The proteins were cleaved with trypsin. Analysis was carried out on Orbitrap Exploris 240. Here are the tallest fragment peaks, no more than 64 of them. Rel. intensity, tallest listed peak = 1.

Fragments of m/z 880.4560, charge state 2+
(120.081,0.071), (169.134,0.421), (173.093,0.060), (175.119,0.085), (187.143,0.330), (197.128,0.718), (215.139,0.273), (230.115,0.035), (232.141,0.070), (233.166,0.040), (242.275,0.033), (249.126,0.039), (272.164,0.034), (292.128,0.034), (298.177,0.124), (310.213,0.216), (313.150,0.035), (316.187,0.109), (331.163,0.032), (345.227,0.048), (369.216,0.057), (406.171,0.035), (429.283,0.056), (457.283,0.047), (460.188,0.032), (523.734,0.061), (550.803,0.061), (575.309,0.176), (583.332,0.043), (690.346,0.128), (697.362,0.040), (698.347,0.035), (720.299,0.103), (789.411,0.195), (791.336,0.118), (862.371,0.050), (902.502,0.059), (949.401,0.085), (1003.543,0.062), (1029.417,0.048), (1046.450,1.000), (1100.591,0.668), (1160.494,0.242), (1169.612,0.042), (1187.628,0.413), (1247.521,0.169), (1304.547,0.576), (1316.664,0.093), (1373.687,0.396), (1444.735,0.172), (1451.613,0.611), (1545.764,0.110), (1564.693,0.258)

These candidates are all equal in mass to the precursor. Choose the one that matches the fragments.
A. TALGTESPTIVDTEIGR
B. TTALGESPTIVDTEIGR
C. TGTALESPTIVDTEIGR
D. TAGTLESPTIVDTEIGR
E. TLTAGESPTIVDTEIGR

Choice E, TLTAGESPTIVDTEIGR. Matches among the b and y ions: 13 for A, 13 for B, 13 for C, 15 for D and 17 for E.

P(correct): 0.99
Ion assignments:
  197.128 b2-H2O
  1100.591 y10
  1187.628 y11
  1373.687 y13
  187.143 a2
  215.139 b2
  789.411 y7
  575.309 y5
  1444.735 y14
  690.346 y6
  298.177 b3-H2O
  1545.764 y15
  316.187 b3
  1316.664 y12
  175.119 y1
  232.141 y2
  1003.543 y9
  550.803 y10^2
  173.093 int. TA
  902.502 y8
  369.216 b4-H2O
  345.227 y3
  1169.612 y11-H2O
  230.115 int. TAG